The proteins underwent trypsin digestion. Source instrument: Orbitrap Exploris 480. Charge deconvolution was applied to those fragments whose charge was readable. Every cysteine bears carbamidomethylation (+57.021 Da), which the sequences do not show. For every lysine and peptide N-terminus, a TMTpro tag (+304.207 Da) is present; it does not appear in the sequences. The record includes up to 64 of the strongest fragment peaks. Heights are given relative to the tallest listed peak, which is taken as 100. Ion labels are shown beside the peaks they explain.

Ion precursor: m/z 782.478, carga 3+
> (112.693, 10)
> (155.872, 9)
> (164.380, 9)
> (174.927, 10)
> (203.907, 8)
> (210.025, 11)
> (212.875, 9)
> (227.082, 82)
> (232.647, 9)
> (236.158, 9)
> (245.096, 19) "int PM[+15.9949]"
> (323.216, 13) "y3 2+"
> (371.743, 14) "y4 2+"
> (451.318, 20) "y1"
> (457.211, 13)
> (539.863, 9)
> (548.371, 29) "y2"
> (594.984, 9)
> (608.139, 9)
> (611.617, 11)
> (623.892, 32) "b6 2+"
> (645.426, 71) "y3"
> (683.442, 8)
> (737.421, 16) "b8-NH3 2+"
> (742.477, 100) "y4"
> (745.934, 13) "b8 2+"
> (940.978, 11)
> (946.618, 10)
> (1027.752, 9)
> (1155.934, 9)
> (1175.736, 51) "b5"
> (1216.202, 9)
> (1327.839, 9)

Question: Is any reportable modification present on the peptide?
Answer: Affirmative: oxidation on M8.

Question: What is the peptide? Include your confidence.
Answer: LKNPNAPM[+15.9949]LPPPK
ID confidence: near certain

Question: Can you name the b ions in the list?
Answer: b5, b6 and b8.

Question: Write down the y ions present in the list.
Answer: y1, y2, y3 and y4.